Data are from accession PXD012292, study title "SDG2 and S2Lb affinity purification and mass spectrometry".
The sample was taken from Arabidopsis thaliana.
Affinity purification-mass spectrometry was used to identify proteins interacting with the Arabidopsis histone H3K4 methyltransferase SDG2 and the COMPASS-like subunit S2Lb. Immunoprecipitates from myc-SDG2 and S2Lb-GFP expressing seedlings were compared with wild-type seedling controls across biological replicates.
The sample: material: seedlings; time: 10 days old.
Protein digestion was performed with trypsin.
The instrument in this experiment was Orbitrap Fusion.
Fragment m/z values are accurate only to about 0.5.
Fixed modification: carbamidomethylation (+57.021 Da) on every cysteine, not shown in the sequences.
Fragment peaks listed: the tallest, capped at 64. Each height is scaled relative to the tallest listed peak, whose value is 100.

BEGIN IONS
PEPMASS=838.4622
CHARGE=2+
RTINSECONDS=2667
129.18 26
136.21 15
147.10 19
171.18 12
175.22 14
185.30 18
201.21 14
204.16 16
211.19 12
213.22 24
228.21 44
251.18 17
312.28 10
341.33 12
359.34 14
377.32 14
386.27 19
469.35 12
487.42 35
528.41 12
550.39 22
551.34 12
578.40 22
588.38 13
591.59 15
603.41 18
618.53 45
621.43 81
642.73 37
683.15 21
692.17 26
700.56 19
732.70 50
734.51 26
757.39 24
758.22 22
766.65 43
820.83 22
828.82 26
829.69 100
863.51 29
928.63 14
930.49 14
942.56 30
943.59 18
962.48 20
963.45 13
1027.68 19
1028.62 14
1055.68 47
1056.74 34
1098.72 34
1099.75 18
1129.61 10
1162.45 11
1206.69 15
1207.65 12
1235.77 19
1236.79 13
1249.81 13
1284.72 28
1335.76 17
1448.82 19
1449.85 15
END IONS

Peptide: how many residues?
The peptide is 15 residues long.

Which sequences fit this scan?
LVVEHGLGHLPFTEK
Reliability: 0.99
Other contenders: none

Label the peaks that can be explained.
129.18 → y1-H2O
147.10 → y1
185.30 → a2
213.22 → b2
312.28 → b3
377.32 → y3
528.41 → b10 2+
550.39 → a5
578.40 → b5
603.41 → y5-H2O
618.53 → y11 2+
621.43 → y5
683.15 → y12 2+
732.70 → y13 2+
734.51 → y6
829.69 → precursor-H2O 2+
928.63 → y8
942.56 → b9
943.59 → b9 M+1
1027.68 → a10
1055.68 → b10
1056.74 → b10 M+1
1098.72 → y10
1099.75 → y10 M+1
1235.77 → y11
1236.79 → y11 M+1

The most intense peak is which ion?
The ion observed at m/z 829.69 is precursor-H2O 2+. It represents the whole peptide after loss of water.

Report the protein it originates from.
Uridine/cytidine kinase UKL1, chloroplastic (UKL1, Q9FKS0), residues 311 to 325 (other genes whose proteins hold it: 12).

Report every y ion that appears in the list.
y1, y3, y5, y6, y8, y10, y11, y12 and y13.

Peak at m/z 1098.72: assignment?
m/z 1098.72 = y10; the last 10 residues (GLGHLPFTEK), charge 1+.